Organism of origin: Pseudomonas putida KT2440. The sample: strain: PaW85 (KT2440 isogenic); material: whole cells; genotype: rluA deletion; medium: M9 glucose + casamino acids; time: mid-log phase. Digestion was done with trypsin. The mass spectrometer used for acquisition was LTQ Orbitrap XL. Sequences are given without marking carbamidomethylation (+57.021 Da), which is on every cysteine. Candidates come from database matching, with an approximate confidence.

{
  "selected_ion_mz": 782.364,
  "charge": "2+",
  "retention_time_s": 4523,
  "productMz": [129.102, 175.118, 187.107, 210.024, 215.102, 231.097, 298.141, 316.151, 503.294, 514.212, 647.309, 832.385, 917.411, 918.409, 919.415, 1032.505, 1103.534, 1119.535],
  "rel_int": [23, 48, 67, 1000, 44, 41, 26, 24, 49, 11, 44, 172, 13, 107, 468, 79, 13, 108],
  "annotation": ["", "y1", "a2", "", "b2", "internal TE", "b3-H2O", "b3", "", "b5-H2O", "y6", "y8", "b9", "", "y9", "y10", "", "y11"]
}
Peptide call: DVTESLSGQANESAR (firm, 99%)
Molecular formula: C61H102N20O28
Theoretical neutral mass: 1562.7172 Da
From protein: Methyl-accepting chemotaxis transducer (PP_3557, Q88H08)
Location: 679-693
Organism: Pseudomonas putida
Observed mass: 1562.713 Da